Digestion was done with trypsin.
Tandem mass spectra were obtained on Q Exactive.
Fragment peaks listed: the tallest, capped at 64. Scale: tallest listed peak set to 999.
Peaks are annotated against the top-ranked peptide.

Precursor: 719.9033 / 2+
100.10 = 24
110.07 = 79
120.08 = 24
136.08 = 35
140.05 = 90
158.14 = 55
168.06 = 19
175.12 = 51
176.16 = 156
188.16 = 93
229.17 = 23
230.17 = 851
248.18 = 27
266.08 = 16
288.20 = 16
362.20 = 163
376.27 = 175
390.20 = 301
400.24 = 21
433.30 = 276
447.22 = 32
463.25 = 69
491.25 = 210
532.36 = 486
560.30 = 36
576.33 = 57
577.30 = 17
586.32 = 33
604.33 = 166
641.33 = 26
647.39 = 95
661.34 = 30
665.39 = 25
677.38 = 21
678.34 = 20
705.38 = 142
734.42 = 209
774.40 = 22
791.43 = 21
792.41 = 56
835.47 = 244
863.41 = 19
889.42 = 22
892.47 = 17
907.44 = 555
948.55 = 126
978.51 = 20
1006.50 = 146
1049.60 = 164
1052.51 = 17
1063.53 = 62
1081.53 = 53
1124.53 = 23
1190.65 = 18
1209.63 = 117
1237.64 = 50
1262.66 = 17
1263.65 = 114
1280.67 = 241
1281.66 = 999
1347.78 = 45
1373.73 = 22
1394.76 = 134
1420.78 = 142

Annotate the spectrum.
- y1, 376.27
- y2, 433.30
- y3, 532.36
- y4, 647.39
- y5, 734.42
- y6, 835.47
- y7, 948.55
- y8, 1049.60
- b1, 390.20
- b2, 491.25
- b3, 604.33
- b4, 705.38
- b5, 792.41
- b6, 907.44
- b7, 1006.50
- b8, 1063.53
- b3-H2O, 586.32
- b5-H2O, 774.40
- b6-H2O, 889.42
- a1, 362.20
- a2, 463.25
- a3, 576.33
- a4, 677.38
- a7, 978.51
- whole tag, 230.17

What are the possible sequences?
- [+229.1629]-C[+57.0215]TLTSDVGK[+229.1629] (prob. 99%)

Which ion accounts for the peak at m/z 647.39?
The identity of the m/z 647.39 peak is y4: the last 4 residues (DVGK), charge 1+.

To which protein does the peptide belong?
Ig-like domain-containing protein (NEMVEDRAFT_v1g80763, A7RGM1), residues 542 to 550.

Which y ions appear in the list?
y1, y2, y3, y4, y5, y6, y7 and y8.